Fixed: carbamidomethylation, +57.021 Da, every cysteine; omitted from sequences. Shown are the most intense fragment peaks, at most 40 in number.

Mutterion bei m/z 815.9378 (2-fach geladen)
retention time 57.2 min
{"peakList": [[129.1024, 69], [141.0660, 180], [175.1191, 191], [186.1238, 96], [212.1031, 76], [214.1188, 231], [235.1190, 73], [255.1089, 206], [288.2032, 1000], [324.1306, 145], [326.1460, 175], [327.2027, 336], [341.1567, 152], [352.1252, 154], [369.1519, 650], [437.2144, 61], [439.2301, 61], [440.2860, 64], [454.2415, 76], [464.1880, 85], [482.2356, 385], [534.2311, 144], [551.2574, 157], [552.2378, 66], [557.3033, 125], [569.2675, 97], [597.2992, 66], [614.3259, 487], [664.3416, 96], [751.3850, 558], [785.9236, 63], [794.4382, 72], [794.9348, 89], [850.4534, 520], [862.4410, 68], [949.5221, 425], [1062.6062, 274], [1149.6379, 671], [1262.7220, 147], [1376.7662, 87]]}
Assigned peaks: y1 +R at 175.1191 | y2 +L at 288.2032 | y5 +PGD at 557.3033 | y6 +G at 614.3259 | y7 +H at 751.3850 | y8 +V at 850.4534 | y9 +V at 949.5221 | y10 +L at 1062.6062 | y11 +S at 1149.6379 | y12 +L at 1262.7220 | y13 +N at 1376.7662 | b1 +[Carbamyl]-P at 141.0660 | b2 +N at 255.1089 | b3 +N at 369.1519 | b4 +L at 482.2356 | b5 +S at 569.2675 | y6-NH3 at 597.2992 | b3-NH3 at 352.1252 | b5-H2O at 551.2574 | b5-NH3 at 552.2378 | b6-H2O at 664.3416 | a3 at 341.1567 | a4 at 454.2415 | GPG internal at 212.1031
Top candidate: [Carbamyl]-PNNLSLVVHGPGDLR
Probability correct: 0.99
Modifications: carbamylation on the N-terminus
Molecular formula: C70H115N23O22
Calculated mass: 1629.8587 Da
Precursor mass error: +1.4 ppm
Species: Homo sapiens

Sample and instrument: The sample was sourced from Homo sapiens. Sample details: clinical group: histologically normal; time: adult; material: CD4+ T cells; extract: basic reversed-phase peptide fractionation; method: basic reversed-phase fractionation, LTQ Orbitrap Elite; fraction: 21. Digested with trypsin. MS2 fragmentation method: HCD.